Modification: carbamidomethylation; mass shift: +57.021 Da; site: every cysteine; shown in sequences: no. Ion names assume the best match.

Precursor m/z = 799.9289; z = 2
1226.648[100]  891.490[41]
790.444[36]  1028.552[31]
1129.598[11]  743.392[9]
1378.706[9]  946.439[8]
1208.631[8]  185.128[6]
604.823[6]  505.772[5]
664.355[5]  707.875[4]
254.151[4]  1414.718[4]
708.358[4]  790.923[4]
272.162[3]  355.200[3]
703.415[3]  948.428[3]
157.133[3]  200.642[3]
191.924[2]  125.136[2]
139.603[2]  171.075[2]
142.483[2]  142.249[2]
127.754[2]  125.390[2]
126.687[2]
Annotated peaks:
  703.415 y7+
  790.444 y8+ +S
  891.490 y9+ +T
  1028.552 y10+ +H
  1129.598 y11+ +T
  1226.648 y12+ +P
  664.355 y13++ +T
  1414.718 y14+ +S
  707.875 y14++
  743.392 y15++ +A
  185.128 b2+ +LA
  272.162 b3+ +S
  708.358 b7+
  505.772 y10-H2O++
  1208.631 y12-H2O+
  604.823 y12-H2O++
  254.151 b3-H2O+
  355.200 b4-H2O+
  157.133 a2+
  790.923 p-H2O++
Candidate: LASTPTHTSSITGLGR
Probability correct: 99%
Formula: C67H115N21O24
Calculated monoisotopic mass: 1597.8424 Da
Mass error: +0.5 ppm
Cleavages seen: 9 of 15
Species: Trichoplusia ni
Observed mass: 1597.843 Da
Order taken from the database: S10-R16

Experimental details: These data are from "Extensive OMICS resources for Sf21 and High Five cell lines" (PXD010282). The study's record names Spodoptera frugiperda and Trichoplusia ni. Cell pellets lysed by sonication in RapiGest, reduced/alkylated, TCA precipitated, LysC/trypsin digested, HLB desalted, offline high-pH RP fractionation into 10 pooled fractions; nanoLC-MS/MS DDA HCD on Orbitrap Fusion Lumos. Recorded for this sample: strain: High Five; material: cells; extract: tryptic peptides, high pH reversed-phase prefractionated; method: MaxQuant Andromeda peak list, HCD FTMS. Peptides were generated by digestion with trypsin. Fragment m/z values are singly charged equivalents where a charge could be assigned, and as recorded otherwise.